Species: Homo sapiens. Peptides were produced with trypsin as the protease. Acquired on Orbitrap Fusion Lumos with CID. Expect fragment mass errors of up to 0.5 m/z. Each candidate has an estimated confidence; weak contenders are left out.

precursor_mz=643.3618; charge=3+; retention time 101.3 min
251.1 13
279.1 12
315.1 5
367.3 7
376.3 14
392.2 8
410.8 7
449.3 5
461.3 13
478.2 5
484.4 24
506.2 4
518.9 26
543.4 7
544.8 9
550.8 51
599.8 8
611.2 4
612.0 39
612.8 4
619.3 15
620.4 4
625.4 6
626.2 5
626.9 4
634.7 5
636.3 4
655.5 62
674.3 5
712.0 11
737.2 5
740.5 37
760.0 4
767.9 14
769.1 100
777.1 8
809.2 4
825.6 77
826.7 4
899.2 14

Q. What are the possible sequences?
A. {"MFIGGLSWDTSK[TMT6plex]K[TMT6plex]": "99%"}

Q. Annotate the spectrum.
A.
376.3 → y1
367.3 → y2(2+)
410.8 → y3(2+)
461.3 → y4(2+)
518.9 → y5(2+)
612.0 → y6(2+)
655.5 → y7(2+)
712.0 → y8(2+)
740.5 → y9(2+)
769.1 → y10(2+)
825.6 → y11(2+)
550.8 → y11(3+)
899.2 → y12(2+)
599.8 → y12(3+)
279.1 → b2
392.2 → b3
449.3 → b4
506.2 → b5
619.3 → b6
777.1 → b12(2+)
767.9 → b12-18(2+)
251.1 → a2
620.4 → b6 M+1